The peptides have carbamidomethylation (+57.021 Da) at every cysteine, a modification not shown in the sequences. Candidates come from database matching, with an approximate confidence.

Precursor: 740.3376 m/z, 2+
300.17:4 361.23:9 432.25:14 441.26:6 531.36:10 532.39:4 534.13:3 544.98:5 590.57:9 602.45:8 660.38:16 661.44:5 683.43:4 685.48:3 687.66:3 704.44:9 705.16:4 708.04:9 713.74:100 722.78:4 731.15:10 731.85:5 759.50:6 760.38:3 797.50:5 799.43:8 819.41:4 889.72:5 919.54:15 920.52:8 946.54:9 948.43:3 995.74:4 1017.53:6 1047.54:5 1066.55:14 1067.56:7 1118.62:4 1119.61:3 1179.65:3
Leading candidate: FEDAAFNMIHER, 90%
Modified residues: none | Elemental formula: C65H94N18O20S | Calculated mass: 1478.6612 Da | Precursor error: -0.4 ppm | Share of listed intensity explained: 16% | Bonds covered: 7 of 11 | Measured neutral mass: 1478.661 Da
Marked peaks:
y3	441.26
b5	534.13
y9²⁺	544.98
y10²⁺	602.45
y5	685.48
parent-H2O²⁺	731.15
y6	799.43
y7	946.54
y8	1017.53

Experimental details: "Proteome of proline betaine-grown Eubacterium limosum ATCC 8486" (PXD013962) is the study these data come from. Organism: Eubacterium limosum. Sample conditions: strain: ATCC 8486; material: cells; medium: defined medium with 50 mM proline betaine; treatment: growth substrate proline betaine. Cleaved with trypsin. The measurements were made on Orbitrap Fusion. Fragment m/z values are accurate only to about 0.5.